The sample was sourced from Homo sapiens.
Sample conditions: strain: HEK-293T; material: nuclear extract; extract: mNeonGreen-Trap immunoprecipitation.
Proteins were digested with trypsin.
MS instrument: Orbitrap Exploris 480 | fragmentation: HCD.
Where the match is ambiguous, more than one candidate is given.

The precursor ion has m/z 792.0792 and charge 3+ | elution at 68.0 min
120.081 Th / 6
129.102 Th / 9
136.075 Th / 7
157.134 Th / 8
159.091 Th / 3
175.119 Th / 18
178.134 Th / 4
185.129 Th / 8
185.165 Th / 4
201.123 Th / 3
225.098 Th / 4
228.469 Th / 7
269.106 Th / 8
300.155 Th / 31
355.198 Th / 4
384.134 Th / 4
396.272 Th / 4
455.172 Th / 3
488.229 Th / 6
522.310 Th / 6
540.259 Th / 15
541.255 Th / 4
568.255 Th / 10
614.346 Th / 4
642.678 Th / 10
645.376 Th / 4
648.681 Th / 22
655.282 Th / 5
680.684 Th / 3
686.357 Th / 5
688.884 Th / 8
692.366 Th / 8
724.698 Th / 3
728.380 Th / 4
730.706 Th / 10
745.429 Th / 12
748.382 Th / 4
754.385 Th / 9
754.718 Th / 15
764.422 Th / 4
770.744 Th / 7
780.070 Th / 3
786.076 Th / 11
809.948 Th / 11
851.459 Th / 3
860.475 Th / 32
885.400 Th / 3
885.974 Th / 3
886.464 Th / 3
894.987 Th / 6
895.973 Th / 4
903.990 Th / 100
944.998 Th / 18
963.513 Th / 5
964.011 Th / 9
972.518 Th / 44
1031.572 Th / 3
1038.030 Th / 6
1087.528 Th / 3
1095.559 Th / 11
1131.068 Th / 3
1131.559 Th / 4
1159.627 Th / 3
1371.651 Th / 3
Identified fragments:
- 175.119: y1
- 522.310: y4
- 764.422: y6
- 645.376: y10²⁺
- 688.884: y11²⁺
- 745.429: y12²⁺
- 809.948: y13²⁺
- 860.475: y14²⁺
- 903.990: y15²⁺
- 972.518: y16²⁺
- 1038.030: y17²⁺
- 692.366: y17³⁺
- 1095.559: y18²⁺
- 730.706: y18³⁺
- 1131.068: y19²⁺
- 754.385: y19³⁺
- 185.129: b2
- 300.155: b3
- 568.255: b5
- 655.282: b6
- 1031.572: y8-NH3
- 1159.627: y9-NH3
- 851.459: y14-H2O²⁺
- 894.987: y15-H2O²⁺
- 963.513: y16-H2O²⁺
- 964.011: y16-NH3²⁺
- 157.134: a2
- 540.259: a5
- 786.076: prec-H2O³⁺
- 201.123: int IS
- 225.098: int HS
- 269.106: int MH
- 384.134: int DMH
- 455.172: int ADMH
- 136.075: Imm-Y
- 754.718: y19³⁺ iso1
Top candidate: LADMHSTEISLQQRLEYIAR 0.99
PTMs: none
Molecular formula: C102H168N30O33S
Theoretical neutral mass: 2373.2111 Da
Precursor mass error: +2.0 ppm
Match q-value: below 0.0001
Source protein: Nuclear pore complex protein Nup155 (NUP155, O75694)
Organism: Homo sapiens
Precursor neutral mass: 2373.216 Da
Residues the ladder does not order: L11-R14, L15-E16, Y17-A19